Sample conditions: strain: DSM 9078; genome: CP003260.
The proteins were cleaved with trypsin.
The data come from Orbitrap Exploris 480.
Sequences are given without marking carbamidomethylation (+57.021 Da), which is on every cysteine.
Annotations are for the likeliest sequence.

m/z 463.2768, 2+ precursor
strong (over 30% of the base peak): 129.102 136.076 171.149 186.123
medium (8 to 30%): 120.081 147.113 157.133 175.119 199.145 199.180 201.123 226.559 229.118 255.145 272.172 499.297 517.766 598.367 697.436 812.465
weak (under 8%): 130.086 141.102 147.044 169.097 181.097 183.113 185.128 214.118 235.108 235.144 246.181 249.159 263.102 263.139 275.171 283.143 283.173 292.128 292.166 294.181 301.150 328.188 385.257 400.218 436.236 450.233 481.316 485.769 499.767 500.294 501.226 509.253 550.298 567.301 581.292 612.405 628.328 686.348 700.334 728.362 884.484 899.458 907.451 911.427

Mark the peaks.
y1 175.119 | y2 272.172 | y3 385.257 | y4 499.297 | y5 598.367 | y6 697.436 | y7 812.465 | b2 229.118 | b3 328.188 | y2-NH3 255.145 | a2 201.123

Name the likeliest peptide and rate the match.
LDVVNIPR
Confidence in the match: confident
Alternatives: none close

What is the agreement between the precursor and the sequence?
The calculated m/z comes out at 463.2769, for an error of -0.2 ppm.

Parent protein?
Glycoside hydrolase, end-alpha-1,4-polygalactosaminidase (Ferpe_0233, H9UA39), residues 292 to 299.